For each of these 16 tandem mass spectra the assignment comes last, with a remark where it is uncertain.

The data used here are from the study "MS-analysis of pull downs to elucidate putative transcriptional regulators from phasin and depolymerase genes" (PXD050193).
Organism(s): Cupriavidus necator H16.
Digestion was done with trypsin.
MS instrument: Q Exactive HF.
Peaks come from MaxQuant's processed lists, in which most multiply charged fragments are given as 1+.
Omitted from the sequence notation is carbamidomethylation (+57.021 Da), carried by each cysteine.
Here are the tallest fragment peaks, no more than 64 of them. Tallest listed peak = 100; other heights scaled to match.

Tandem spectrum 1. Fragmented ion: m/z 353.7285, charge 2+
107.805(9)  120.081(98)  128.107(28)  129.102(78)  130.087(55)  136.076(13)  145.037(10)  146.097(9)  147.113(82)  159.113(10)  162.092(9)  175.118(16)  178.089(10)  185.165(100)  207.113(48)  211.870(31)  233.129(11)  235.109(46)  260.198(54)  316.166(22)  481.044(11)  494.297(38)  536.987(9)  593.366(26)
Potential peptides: none found

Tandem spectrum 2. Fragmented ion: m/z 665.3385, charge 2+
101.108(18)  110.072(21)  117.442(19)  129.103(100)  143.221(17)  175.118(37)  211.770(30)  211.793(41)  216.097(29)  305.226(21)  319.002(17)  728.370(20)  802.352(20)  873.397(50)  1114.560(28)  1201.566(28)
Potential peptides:
* KSQIACQQPNR - 0.98
Share of listed intensity explained: 37%
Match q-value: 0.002
Annotation:
a1: 101.108
y1: 175.118
y6: 802.352
y7: 873.397
y9: 1114.560
y10: 1201.566

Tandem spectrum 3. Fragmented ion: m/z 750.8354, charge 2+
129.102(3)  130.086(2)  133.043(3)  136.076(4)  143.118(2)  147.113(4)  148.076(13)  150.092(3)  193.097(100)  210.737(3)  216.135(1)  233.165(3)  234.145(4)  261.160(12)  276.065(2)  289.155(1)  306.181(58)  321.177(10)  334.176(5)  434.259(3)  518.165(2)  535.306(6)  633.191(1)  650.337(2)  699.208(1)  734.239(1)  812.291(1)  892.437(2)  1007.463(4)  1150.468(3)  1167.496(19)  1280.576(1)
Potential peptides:
* SKGFEGM(ox)ASSPDGSK - 0.45
Annotation:
y1-H2O: 129.102
y1-NH3: 130.086
y1: 147.113
b2: 216.135
y2: 234.145

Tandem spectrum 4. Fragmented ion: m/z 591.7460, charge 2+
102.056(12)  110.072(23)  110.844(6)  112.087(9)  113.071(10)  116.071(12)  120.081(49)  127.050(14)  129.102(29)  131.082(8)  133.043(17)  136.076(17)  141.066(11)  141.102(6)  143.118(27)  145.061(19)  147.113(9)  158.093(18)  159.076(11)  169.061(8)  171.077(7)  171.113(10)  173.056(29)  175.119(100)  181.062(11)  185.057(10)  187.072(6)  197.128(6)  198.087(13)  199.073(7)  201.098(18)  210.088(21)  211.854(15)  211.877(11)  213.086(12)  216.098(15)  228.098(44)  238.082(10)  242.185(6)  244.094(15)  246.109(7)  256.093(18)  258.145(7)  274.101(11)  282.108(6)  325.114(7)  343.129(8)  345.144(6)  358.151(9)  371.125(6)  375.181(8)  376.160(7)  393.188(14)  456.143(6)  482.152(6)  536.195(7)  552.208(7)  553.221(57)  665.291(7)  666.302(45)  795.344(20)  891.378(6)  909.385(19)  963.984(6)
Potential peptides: unidentified

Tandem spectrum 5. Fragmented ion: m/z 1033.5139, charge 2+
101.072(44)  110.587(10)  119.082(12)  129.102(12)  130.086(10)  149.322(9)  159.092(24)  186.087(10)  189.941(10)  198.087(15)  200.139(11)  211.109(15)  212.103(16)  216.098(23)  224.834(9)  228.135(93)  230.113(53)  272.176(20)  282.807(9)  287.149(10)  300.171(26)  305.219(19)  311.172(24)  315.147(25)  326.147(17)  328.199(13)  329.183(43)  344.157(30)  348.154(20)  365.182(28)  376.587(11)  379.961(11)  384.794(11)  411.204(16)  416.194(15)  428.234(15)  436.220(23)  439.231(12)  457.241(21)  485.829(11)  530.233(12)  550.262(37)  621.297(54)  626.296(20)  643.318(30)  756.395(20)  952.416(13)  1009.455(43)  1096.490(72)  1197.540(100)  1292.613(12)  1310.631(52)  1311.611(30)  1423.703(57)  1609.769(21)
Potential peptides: unassigned

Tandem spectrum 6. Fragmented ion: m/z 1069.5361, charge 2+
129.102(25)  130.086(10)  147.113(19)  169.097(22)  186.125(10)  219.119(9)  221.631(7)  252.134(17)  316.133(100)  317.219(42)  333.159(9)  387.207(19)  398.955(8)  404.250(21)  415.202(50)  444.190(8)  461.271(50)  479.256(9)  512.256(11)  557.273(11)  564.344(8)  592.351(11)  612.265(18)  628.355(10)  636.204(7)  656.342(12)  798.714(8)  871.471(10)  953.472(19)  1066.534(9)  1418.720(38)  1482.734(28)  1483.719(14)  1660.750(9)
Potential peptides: none found

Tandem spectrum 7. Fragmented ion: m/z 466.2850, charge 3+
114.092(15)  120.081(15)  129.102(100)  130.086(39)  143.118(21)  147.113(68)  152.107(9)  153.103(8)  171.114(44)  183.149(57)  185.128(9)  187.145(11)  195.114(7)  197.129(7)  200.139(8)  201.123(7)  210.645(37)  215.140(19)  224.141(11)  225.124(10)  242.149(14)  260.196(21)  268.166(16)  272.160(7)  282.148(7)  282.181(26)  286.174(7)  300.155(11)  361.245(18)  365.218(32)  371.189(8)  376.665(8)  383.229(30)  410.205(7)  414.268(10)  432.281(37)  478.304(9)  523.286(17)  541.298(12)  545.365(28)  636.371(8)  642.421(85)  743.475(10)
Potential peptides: unassigned

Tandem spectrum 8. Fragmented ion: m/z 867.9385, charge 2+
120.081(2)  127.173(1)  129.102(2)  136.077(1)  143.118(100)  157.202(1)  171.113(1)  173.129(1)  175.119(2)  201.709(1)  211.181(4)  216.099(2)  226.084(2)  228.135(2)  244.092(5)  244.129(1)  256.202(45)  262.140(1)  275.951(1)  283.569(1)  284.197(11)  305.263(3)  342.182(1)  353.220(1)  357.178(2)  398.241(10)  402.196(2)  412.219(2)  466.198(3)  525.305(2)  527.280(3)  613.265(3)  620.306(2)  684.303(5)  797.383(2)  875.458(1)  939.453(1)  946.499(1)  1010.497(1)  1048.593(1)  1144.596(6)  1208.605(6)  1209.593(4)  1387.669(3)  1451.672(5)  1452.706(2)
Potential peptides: none found

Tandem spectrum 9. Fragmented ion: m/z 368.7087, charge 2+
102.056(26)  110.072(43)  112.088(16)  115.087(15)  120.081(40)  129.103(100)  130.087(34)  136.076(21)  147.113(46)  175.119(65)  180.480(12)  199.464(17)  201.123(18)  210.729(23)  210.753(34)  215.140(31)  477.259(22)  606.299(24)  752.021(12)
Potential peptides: not identified

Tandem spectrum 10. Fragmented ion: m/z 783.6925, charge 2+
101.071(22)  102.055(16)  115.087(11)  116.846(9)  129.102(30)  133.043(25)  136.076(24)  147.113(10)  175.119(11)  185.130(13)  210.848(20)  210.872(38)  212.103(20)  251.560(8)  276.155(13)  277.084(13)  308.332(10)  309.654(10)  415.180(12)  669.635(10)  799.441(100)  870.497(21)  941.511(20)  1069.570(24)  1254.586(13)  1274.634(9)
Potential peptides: unidentified

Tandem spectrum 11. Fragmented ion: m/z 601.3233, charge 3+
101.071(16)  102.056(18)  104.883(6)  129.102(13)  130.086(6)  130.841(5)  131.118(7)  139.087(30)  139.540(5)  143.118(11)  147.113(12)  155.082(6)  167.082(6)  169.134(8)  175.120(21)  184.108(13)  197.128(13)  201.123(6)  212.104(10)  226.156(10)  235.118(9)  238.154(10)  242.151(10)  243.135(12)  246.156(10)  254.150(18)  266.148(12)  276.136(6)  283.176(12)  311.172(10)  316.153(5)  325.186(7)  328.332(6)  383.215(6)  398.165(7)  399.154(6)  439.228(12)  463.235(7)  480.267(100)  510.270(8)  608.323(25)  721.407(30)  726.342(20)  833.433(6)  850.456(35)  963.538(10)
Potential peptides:
* (pyro)-QSQDKVGLLRYDAVAR - 0.65
Annotation:
immonium Q: 101.071
y1: 175.120
y2: 246.156
y5²⁺: 266.148
b7: 726.342
y7-NH3: 833.433
y7: 850.456
y8: 963.538

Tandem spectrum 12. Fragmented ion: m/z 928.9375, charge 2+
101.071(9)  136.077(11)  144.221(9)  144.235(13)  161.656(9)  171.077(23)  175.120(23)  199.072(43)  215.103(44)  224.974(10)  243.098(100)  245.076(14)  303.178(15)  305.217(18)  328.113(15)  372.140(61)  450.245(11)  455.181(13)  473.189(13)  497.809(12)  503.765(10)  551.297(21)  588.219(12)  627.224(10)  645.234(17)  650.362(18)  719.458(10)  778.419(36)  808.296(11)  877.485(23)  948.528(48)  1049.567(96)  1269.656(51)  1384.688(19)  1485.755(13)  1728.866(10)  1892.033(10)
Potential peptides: no peptide assigned

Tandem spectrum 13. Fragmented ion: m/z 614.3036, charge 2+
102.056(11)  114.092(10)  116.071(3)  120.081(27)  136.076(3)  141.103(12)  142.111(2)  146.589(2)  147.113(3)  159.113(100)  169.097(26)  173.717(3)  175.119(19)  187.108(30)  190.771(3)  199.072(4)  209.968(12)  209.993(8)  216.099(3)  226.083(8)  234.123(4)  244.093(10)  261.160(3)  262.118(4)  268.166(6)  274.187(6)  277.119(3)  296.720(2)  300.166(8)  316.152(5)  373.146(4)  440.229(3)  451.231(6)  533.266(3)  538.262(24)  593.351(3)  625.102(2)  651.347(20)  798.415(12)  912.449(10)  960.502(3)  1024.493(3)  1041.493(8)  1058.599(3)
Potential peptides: not identified

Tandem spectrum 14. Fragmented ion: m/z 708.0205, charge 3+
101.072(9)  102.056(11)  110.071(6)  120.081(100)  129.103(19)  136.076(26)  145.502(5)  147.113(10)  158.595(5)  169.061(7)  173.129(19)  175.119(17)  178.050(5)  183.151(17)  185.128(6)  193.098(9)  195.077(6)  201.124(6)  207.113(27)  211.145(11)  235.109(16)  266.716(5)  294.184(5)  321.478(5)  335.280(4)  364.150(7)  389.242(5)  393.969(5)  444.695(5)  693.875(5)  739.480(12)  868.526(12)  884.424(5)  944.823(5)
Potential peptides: unidentified

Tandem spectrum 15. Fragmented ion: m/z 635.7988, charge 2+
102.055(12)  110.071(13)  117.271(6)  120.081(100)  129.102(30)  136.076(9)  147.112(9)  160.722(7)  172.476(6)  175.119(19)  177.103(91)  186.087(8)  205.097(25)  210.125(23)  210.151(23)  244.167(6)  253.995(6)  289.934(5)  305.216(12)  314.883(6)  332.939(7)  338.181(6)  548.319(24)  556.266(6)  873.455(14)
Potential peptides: unknown

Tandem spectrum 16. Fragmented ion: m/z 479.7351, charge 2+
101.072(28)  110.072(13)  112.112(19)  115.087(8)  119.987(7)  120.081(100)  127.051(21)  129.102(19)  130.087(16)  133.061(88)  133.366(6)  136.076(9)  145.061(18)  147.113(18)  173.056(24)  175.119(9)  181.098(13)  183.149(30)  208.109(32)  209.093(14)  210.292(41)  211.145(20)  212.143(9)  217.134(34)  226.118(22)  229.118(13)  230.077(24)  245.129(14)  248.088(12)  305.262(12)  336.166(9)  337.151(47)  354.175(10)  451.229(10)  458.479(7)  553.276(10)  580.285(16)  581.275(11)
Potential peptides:
* QPQPFLDGG - 0.85
Share of listed intensity explained: 65%
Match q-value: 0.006
Annotation:
a1: 101.072
immonium F: 120.081
y2: 133.061
int. DG-CO: 145.061
int. DG: 173.056
b2-H2O: 208.109
b2-NH3: 209.093
int. PF-CO: 217.134
b2: 226.118
int. LD: 229.118
y3-H2O: 230.077
int. PF: 245.129
y3: 248.088
b3-H2O: 336.166
b3-NH3: 337.151
b3: 354.175
b4: 451.229
b5-H2O: 580.285
b5-NH3: 581.275